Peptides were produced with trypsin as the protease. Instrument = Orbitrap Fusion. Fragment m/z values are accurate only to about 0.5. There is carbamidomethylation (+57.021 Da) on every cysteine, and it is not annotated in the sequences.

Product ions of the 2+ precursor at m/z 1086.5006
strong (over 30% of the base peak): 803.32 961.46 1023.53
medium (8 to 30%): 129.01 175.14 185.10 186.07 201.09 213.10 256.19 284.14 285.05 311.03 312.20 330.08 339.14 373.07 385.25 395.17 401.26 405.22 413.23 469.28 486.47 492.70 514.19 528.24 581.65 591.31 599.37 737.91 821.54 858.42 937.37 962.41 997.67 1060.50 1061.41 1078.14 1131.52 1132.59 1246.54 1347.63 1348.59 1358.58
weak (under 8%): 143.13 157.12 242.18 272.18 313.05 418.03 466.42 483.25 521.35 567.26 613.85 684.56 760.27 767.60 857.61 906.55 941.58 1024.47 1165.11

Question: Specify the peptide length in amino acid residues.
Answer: A total of 21 residues.

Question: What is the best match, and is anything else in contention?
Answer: LAAEEPDVTDAVGTPDADTER - 99%

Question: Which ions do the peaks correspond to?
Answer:
ion	m/z
b10-H2O	1023.53
y9	961.46
y7	803.32
b2	185.10
y9 M+1	962.41
y1	175.14
b3	256.19
y5	591.31
y11	1131.52
b4	385.25
y3	405.22
b5	514.19
y11 M+1	1132.59
y10	1060.50
y12	1246.54
y13	1347.63

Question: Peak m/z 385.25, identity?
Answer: The ion at m/z 385.25 is b4, corresponding to the first 4 residues (LAAE), charge 1+.

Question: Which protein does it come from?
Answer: PAS domain S-box/diguanylate cyclase (GGDEF) domain-containing protein (MSMEI_5198, I7G7D8), residues 68 to 88.

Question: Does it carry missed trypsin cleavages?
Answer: There are none.